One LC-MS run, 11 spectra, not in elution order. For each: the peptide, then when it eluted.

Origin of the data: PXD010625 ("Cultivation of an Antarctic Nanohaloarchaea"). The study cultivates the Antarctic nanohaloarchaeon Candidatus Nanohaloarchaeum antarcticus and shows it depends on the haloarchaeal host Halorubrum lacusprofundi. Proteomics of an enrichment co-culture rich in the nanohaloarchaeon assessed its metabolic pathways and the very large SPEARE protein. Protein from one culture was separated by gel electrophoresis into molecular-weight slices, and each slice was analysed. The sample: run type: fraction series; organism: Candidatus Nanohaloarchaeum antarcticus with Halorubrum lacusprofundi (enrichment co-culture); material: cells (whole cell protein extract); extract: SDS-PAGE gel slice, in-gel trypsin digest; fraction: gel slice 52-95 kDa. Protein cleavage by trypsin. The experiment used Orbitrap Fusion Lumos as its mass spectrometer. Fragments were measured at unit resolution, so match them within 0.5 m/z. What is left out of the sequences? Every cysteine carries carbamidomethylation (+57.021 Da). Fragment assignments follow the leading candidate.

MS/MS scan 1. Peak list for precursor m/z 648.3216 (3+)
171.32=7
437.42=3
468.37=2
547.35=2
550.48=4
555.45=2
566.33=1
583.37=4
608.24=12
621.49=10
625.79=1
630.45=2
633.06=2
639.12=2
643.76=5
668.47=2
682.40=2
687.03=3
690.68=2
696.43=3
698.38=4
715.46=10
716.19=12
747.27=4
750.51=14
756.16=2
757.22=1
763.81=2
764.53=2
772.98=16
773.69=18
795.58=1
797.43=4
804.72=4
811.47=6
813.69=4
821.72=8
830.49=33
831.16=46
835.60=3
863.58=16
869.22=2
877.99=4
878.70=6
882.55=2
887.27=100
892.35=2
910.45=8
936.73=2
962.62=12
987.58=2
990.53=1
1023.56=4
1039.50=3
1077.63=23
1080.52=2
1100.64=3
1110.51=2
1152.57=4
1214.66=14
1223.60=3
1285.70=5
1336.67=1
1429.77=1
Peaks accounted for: 437.42 (y3); 550.48 (y4); 621.49 (y5); 750.51 (y6); 863.58 (y7); 962.62 (y8); 1077.63 (y9); 1214.66 (y10); 608.24 (y10++); 1285.70 (y11); 687.03 (y12++); 1429.77 (y13); 715.46 (y13++); 772.98 (y14++); 830.49 (y15++); 887.27 (y16++); 936.73 (y17++); 171.32 (b2); 1080.52 (b11); 821.72 (y15-H2O++); 877.99 (y16-H2O++); 630.45 (a7)
Top hit: AVIDDGSAHDVLEALRDF 0.99
tR = 40.0 min

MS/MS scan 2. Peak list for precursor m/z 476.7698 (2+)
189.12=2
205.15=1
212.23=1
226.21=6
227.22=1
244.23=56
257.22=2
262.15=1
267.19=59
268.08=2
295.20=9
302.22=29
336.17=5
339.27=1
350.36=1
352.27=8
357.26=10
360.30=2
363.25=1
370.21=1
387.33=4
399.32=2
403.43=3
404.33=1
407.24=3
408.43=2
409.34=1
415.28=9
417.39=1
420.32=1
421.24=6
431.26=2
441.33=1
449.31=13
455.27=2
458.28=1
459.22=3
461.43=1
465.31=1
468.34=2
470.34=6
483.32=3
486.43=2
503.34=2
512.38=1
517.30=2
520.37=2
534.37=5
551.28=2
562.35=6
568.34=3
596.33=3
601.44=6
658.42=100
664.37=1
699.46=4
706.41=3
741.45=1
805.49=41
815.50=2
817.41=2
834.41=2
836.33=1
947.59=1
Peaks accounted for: 244.23 (y2); 357.26 (y3); 470.34 (y4); 601.44 (y5); 658.42 (y6); 805.49 (y7); 403.43 (y7++); 295.20 (b2); 352.27 (b3); 483.32 (b4); 596.33 (b5); 226.21 (y2-H2O); 267.19 (a2); 568.34 (a5)
Top hit: FFGMIIPK 0.99
tR = 37.0 min

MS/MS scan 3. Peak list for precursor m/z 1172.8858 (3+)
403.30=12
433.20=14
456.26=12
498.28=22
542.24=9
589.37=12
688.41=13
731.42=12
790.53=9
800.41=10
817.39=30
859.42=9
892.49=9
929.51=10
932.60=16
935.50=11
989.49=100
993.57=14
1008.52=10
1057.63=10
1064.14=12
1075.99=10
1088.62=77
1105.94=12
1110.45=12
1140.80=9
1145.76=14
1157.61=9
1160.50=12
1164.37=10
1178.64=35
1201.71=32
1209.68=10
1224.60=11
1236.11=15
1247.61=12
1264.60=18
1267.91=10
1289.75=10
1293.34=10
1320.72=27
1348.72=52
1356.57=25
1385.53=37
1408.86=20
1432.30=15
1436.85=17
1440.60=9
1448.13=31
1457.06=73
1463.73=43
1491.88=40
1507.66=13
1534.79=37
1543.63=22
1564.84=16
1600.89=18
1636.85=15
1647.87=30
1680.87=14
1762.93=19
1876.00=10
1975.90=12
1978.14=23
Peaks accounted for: 403.30 (y3); 589.37 (y5); 688.41 (y6); 817.39 (y7); 932.60 (y8); 989.49 (y9); 1088.62 (y10); 1201.71 (y11); 1348.72 (y12); 1463.73 (y13); 1534.79 (y14); 1647.87 (y15); 1762.93 (y16); 1876.00 (y17); 1057.63 (y19++); 1236.11 (y23++); 1320.72 (y25++); 1356.57 (y26++); 1457.06 (y29++); 433.20 (b4); 935.50 (b20++); 1293.34 (b27++); 800.41 (y7-NH3); 929.51 (y17-H2O++); 859.42 (b10-H2O); 1075.99 (b23-H2O++); 1247.61 (a14); 1264.60 (b26++ or y24++)
Top hit: MDADTAGSGALGDLGAHTLDLADFLVGDEVGEIDR 0.98
tR = 44.9 min

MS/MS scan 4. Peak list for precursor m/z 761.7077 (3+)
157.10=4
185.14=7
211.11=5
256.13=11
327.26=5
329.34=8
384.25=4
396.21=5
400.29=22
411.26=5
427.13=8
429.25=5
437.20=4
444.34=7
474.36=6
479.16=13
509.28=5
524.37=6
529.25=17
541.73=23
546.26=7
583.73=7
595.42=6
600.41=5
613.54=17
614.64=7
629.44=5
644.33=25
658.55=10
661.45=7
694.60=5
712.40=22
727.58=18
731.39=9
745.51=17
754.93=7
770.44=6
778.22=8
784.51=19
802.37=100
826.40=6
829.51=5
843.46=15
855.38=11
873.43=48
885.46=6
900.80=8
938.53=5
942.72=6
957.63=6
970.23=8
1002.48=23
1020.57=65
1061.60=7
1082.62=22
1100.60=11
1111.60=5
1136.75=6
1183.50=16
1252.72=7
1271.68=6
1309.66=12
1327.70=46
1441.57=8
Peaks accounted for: 329.34 (y3); 400.29 (y4); 529.25 (y5); 644.33 (y6); 745.51 (y7); 802.37 (y8); 873.43 (y9); 1020.57 (y10); 1183.50 (y11); 1327.70 (y13); 185.14 (b2); 256.13 (b3); 327.26 (b4); 384.25 (b5); 712.40 (b9); 843.46 (b10); 1100.60 (b13); 855.38 (y9-H2O); 1002.48 (y10-H2O); 524.37 (b7-H2O); 595.42 (b8-H2O); 938.53 (b11-H2O); 1082.62 (b13-H2O); 541.73 (b13-H2O++)
Top hit: ALAAGASAVMLGSYFAGTDEAPGR 0.99
tR = 38.2 min

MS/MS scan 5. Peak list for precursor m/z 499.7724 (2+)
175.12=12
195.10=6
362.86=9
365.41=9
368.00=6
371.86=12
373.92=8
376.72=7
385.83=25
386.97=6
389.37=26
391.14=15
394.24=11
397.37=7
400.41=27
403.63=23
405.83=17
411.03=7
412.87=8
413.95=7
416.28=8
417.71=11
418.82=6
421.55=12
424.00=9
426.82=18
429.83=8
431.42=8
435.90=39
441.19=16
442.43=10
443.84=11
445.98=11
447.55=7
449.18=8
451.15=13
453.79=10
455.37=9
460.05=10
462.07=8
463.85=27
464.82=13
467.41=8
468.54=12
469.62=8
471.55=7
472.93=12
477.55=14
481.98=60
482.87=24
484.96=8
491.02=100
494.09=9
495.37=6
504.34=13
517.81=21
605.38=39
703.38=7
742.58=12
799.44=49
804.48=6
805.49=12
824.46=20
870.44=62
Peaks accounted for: 175.12 (y1); 504.34 (y4); 605.38 (y5); 371.86 (y6++); 799.44 (y7); 400.41 (y7++); 870.44 (y8); 435.90 (y8++); 394.24 (b4); 495.37 (b5); 824.46 (b8); 491.02 (precursor-H2O++)
Top hit: KAGHTTIDR 0.99
tR = 17.7 min

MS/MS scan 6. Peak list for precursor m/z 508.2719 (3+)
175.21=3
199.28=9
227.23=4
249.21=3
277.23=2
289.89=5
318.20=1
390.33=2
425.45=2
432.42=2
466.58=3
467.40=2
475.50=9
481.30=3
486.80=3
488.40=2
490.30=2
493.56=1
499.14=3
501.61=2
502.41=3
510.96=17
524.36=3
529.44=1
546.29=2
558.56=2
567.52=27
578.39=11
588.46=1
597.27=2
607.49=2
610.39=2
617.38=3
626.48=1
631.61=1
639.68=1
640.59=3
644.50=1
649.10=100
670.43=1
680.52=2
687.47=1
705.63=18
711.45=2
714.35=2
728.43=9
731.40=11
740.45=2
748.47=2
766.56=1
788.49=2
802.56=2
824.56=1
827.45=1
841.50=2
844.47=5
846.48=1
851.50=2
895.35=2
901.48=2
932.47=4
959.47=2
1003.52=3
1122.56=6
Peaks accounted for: 175.21 (y1); 475.50 (y7++); 510.96 (y8++); 567.52 (y9++); 649.10 (y10++); 705.63 (y11++); 227.23 (b2); 390.33 (b3); 617.38 (b10++); 932.47 (y7-NH3); 1003.52 (y8-NH3); 199.28 (a2)
Top hit: LLYLAPNERYDR 0.99
tR = 29.9 min

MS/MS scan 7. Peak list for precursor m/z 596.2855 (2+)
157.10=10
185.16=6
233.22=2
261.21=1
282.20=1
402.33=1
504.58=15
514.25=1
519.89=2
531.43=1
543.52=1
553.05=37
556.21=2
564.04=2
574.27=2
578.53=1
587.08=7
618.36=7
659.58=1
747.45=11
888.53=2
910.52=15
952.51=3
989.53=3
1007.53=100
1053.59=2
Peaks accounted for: 402.33 (y3); 531.43 (y4); 618.36 (y5); 747.45 (y6); 910.52 (y7); 1007.53 (y8); 504.58 (y8++); 553.05 (y9++); 185.16 (b2); 282.20 (b3); 574.27 (b5); 157.10 (a2 or y1-H2O)
Top hit: SPPYESEQVR 0.99
tR = 23.5 min

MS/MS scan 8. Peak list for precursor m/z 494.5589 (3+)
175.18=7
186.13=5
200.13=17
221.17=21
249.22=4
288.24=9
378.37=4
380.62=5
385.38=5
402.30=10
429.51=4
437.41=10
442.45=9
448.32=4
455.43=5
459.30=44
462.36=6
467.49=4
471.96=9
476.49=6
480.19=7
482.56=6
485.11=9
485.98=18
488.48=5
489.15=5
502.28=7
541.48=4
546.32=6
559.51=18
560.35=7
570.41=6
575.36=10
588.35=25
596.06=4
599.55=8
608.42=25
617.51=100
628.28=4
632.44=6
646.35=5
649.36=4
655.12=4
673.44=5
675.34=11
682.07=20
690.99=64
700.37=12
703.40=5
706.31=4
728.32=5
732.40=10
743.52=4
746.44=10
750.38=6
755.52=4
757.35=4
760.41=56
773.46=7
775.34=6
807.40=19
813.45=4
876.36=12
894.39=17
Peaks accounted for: 175.18 (y1); 402.30 (y3); 459.30 (y4); 588.35 (y5); 675.34 (y6); 732.40 (y7); 617.51 (y11++); 690.99 (y12++); 249.22 (b2); 750.38 (b6); 807.40 (b7); 894.39 (b8); 570.41 (y5-H2O); 608.42 (y11-H2O++); 682.07 (y12-H2O++); 502.28 (b4-H2O); 876.36 (b8-H2O); 221.17 (a2)
Top hit: TFDRDDGSEGQVR 0.99
tR = 21.4 min

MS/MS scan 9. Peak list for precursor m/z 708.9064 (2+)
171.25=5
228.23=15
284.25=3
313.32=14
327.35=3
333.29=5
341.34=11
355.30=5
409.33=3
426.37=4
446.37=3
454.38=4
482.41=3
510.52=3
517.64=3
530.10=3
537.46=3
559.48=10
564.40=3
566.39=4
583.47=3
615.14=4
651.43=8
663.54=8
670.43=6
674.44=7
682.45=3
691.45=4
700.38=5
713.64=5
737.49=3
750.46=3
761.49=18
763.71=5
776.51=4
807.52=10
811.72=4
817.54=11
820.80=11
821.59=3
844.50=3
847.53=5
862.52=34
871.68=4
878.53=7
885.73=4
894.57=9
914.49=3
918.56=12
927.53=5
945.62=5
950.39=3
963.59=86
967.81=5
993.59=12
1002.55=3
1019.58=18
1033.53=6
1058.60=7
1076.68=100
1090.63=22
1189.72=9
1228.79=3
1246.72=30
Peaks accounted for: 333.29 (y3); 446.37 (y4); 559.48 (y5); 674.44 (y6); 761.49 (y7); 862.52 (y8); 963.59 (y9); 482.41 (y9++); 1076.68 (y10); 1189.72 (y11); 1246.72 (y12); 171.25 (b2); 228.23 (b3); 341.34 (b4); 454.38 (b5); 844.50 (y8-H2O); 945.62 (y9-H2O); 1058.60 (y10-H2O); 1228.79 (y12-H2O); 537.46 (b6-H2O); 313.32 (a4); 426.37 (a5)
Top hit: AVGILTTSDLISAR 0.99
tR = 35.3 min

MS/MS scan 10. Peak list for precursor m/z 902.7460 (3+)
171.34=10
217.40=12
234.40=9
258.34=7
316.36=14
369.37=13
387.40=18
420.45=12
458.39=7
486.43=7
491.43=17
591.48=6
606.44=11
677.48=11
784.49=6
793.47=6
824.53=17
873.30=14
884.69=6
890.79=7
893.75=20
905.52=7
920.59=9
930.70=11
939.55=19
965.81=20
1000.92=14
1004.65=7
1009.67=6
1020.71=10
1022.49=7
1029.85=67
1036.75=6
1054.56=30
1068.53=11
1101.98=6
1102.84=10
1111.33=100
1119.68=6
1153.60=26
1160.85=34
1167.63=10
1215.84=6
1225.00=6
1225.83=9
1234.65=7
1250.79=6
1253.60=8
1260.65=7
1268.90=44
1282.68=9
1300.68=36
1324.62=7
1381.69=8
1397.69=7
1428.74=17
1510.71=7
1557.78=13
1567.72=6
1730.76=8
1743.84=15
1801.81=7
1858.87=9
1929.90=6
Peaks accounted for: 234.40 (y2); 420.45 (y3); 491.43 (y4); 606.44 (y5); 677.48 (y6); 824.53 (y7); 939.55 (y8); 1054.56 (y9); 1153.60 (y10); 1300.68 (y11); 1428.74 (y12); 1557.78 (y13); 1743.84 (y15); 1858.87 (y16); 1929.90 (y17); 965.81 (y17++); 1000.92 (y18++); 1029.85 (y19++); 1111.33 (y20++); 1160.85 (y21++); 1268.90 (y23++); 171.34 (b2); 258.34 (b3); 387.40 (b4); 486.43 (b5); 884.69 (b17++); 1282.68 (y11-H2O); 369.37 (b4-H2O); 1260.65 (b13-H2O); 458.39 (a5); 1020.71 (b11 or y19-H2O++)
Top hit: AVSEVYGAADGEEKFVDDFADAWSK 0.99
tR = 38.3 min

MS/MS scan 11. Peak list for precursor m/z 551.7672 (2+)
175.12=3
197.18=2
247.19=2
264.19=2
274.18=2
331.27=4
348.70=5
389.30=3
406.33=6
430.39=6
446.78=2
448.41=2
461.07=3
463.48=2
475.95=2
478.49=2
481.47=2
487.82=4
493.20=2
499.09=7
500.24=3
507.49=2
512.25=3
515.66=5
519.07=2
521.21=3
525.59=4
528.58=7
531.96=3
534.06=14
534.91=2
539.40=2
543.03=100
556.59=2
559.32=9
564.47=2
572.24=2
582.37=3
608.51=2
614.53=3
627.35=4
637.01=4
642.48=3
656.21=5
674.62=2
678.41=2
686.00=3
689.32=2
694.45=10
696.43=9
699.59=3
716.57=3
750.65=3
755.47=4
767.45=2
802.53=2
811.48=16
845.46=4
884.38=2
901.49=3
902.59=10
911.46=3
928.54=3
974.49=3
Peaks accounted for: 175.12 (y1); 331.27 (y3); 430.39 (y4); 559.32 (y5); 696.43 (y6); 348.70 (y6++); 811.48 (y7); 974.49 (y8); 487.82 (y8++); 928.54 (b8); 678.41 (y6-H2O); 656.21 (b5-NH3); 911.46 (b8-NH3); 264.19 (a2); 543.03 (precursor-H2O++)
Top hit: QYDHEVGVR 0.99
tR = 21.5 min